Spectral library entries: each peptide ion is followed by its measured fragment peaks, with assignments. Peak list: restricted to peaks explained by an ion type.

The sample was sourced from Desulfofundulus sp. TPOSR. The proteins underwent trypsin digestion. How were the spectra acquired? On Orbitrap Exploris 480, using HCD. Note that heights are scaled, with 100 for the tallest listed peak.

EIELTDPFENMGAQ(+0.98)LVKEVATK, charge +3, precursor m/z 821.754
102.056 Th, 19 [a1]
120.082 Th, 13 [immonium F]
129.103 Th, 18 [y1-H2O]
147.113 Th, 10 [y1]
215.140 Th, 73 [a2]
217.083 Th, 6 [int TD]
225.124 Th, 18 [b2-H2O]
243.135 Th, 26 [b2]
319.201 Th, 12 [y3]
354.169 Th, 19 [b3-H2O]
372.177 Th, 26 [b3]
374.174 Th, 9 [int PFE]
467.253 Th, 6 [b4-H2O]
547.310 Th, 8 [y5]
675.400 Th, 15 [y6]
759.897 Th, 8 [y14++]
774.479 Th, 10 [y7]
833.439 Th, 8 [y15++]
873.452 Th, 13 [y16-NH3++]
881.964 Th, 100 [y16++]
939.479 Th, 38 [y17++]
990.004 Th, 36 [y18++]
1016.608 Th, 7 [y9]
1046.534 Th, 6 [y19++]
1102.564 Th, 10 [y20-NH3++]
1111.077 Th, 12 [y20++]
1144.657 Th, 27 [y11]
1389.749 Th, 12 [y13]
Confidence: probable

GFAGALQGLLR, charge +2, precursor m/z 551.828
120.081 Th, 53 [immonium F]
175.120 Th, 25 [y1]
177.103 Th, 83 [a2]
205.098 Th, 61 [b2]
376.201 Th, 14 [a5]
404.196 Th, 14 [b5]
458.311 Th, 49 [y4]
586.370 Th, 57 [y5]
699.455 Th, 66 [y6]
770.491 Th, 23 [y7]
827.515 Th, 100 [y8]
898.547 Th, 82 [y9]
Confidence: probable

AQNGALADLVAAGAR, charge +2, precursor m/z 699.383
172.073 Th, 10 [int NG]
175.119 Th, 32 [y1]
183.077 Th, 25 [b2-NH3]
200.104 Th, 54 [b2]
243.110 Th, 33 [int QN]
297.122 Th, 14 [b3-NH3]
303.181 Th, 13 [y3]
314.147 Th, 16 [b3]
354.142 Th, 20 [b4-NH3]
371.171 Th, 10 [b4]
374.216 Th, 22 [y4]
425.183 Th, 12 [b5-NH3]
445.254 Th, 26 [y5]
544.327 Th, 20 [y6]
657.407 Th, 41 [y7]
772.433 Th, 52 [y8]
843.473 Th, 100 [y9]
956.557 Th, 91 [y10]
1027.600 Th, 18 [y11]
1084.617 Th, 36 [y12]
1198.662 Th, 60 [y13]
1199.662 Th, 62 [y13 isotope]
Confidence: confident

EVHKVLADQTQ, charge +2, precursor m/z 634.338
101.072 Th, 12 [immonium Q]
110.072 Th, 12 [immonium H]
130.051 Th, 31 [y1-NH3]
147.077 Th, 100 [y1]
187.072 Th, 19 [int AD]
201.124 Th, 20 [a2]
244.094 Th, 11 [int DQ]
248.125 Th, 80 [y2]
266.163 Th, 11 [int HK]
366.179 Th, 19 [b3]
437.744 Th, 14 [b8-H2O++]
446.752 Th, 15 [b8++]
494.270 Th, 14 [b4]
520.284 Th, 16 [y9++]
552.296 Th, 19 [b10-H2O++]
562.250 Th, 12 [y5]
575.325 Th, 23 [b5-H2O]
593.337 Th, 24 [b5]
625.323 Th, 29 [prec-H2O++]
706.427 Th, 31 [b6]
759.449 Th, 13 [b7-H2O]
777.456 Th, 16 [b7]
874.476 Th, 12 [b8-H2O]
892.488 Th, 25 [b8]
1002.525 Th, 14 [b9-H2O]
1020.545 Th, 22 [b9]
1022.516 Th, 12 [y9-NH3]
1103.578 Th, 13 [b10-H2O]
1121.597 Th, 15 [b10]
Confidence: confident

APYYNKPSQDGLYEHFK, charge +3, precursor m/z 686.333
110.072 Th, 30 [immonium H]
129.103 Th, 70 [y1-H2O]
136.076 Th, 100 [immonium Y]
141.103 Th, 61 [a2]
169.098 Th, 47 [b2]
233.130 Th, 43 [int PY-CO]
243.146 Th, 21 [int NK]
261.124 Th, 24 [int PY]
294.182 Th, 16 [y2]
431.242 Th, 19 [y3]
660.818 Th, 15 [y11++]
662.656 Th, 65 [y16+++]
723.351 Th, 25 [y5]
724.866 Th, 18 [y12++]
781.889 Th, 26 [y13++]
863.420 Th, 51 [y14++]
893.459 Th, 31 [y7]
944.948 Th, 56 [y15++]
1008.479 Th, 20 [y8]
1320.624 Th, 71 [y11]
Confidence: confident

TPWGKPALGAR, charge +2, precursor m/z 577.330
159.093 Th, 28 [immonium W]
169.098 Th, 4 [int PA]
171.113 Th, 20 [a2]
175.120 Th, 6 [y1]
186.124 Th, 7 [int GK]
199.108 Th, 14 [b2]
256.145 Th, 6 [int PW-CO]
284.140 Th, 10 [int PW]
341.161 Th, 4 [int PWG]
367.178 Th, 4 [b3-H2O]
372.204 Th, 4 [int WGK]
385.187 Th, 9 [b3]
442.210 Th, 8 [b4]
469.258 Th, 7 [int PWGK]
478.279 Th, 23 [y9++]
526.805 Th, 46 [y10++]
568.325 Th, 27 [prec-H2O++]
570.305 Th, 10 [b5]
584.353 Th, 100 [y6]
712.450 Th, 11 [y7]
769.470 Th, 60 [y8]
955.550 Th, 39 [y9]
Confidence: confident